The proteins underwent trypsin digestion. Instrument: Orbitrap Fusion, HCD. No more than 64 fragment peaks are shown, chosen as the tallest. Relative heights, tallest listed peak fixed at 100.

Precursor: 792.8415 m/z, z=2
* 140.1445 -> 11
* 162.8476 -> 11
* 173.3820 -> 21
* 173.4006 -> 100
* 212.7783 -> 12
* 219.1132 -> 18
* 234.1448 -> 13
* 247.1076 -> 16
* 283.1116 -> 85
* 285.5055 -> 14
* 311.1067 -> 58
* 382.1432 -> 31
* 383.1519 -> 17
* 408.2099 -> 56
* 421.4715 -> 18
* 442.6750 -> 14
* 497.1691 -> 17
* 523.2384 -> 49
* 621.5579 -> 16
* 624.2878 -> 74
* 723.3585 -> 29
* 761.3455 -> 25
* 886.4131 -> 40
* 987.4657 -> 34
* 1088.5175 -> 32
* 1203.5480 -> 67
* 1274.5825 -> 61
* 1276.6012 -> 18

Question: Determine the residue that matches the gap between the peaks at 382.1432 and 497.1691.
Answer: That is a gap of 115.0259, so it matches aspartate (D) (residue mass 115.0269).

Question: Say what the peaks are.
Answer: 234.1448 y2 +SK; 408.2099 y4 +SS; 523.2384 y5 +N[Deamidated]; 624.2878 y6 +T; 723.3585 y7 +V; 886.4131 y8 +Y; 987.4657 y9 +T; 1088.5175 y10 +T; 1203.5480 y11 +D; 1274.5825 y12 +A; 311.1067 b2 +M[Oxidation]Y; 382.1432 b3 +A; 497.1691 b4 +D; 247.1076 b2-CH4SO; 283.1116 a2

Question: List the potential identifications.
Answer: M[Oxidation]YADTTYVTN[Deamidated]SSSK
Est. probability: 0.99

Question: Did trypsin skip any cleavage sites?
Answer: No site was missed.

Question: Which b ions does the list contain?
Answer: b2, b3 and b4.

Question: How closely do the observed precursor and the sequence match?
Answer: Calculated m/z 792.8403 implies an error of +1.5 ppm.

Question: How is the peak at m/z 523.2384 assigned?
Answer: Peak m/z 523.2384 -> y5: the last 5 residues (NSSSK), charge 1+.